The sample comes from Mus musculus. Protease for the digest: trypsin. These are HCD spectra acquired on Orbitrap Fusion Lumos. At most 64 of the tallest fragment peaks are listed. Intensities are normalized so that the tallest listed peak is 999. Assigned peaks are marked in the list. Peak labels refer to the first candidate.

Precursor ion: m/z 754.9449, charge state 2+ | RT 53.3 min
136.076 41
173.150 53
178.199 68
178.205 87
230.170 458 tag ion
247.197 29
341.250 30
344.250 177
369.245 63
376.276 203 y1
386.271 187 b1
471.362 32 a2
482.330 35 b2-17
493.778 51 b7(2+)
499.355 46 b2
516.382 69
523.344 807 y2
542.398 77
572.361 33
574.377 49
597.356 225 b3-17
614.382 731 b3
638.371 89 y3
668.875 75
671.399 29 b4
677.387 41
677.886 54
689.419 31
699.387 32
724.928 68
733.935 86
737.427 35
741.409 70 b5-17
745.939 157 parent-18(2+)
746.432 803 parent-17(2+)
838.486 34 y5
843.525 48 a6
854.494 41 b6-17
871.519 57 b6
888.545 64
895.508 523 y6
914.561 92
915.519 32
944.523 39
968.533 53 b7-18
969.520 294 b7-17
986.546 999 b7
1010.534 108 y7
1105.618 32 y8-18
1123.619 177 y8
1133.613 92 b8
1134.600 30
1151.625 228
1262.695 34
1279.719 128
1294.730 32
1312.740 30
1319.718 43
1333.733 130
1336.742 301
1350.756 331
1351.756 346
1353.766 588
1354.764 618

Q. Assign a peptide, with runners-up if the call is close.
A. (tmt)-RIDGSLDFK(tmt) (confident, 99%)